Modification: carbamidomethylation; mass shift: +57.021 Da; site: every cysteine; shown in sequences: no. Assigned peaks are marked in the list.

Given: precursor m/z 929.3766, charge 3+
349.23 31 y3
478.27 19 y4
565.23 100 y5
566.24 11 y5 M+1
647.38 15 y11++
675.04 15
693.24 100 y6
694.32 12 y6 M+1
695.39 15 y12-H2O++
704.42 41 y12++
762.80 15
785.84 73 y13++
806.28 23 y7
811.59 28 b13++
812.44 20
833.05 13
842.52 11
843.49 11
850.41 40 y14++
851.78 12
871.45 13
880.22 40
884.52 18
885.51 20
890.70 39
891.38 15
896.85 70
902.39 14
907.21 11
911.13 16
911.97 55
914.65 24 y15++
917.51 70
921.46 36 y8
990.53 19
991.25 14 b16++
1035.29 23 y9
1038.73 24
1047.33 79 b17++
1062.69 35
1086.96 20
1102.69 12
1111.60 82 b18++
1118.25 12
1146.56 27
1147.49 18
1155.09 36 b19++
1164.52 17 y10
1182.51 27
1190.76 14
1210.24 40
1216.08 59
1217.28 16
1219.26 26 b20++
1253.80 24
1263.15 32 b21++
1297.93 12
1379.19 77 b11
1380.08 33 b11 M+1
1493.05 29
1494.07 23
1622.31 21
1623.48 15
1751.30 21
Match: Y[Phospho]LEAANSEEEYNEENDIQSESSR (confidence 60%) or YLEAANS[Phospho]EEEYNEENDIQSESSR (confidence 30%)
The doubt is over which residue is modified.
Measured neutral mass: 2785.108 Da

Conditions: The sample was obtained from Mus musculus. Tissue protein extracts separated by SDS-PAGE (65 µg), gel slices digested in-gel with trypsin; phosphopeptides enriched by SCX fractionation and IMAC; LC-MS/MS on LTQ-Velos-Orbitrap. The sample: run type: fraction series; material: testis; extract: phosphopeptides, SCX-IMAC enrichment; fraction: 3. Proteins were proteolysed with trypsin. The peptide ions were fragmented by CID. The fragment scans are low resolution (about ±0.5 m/z).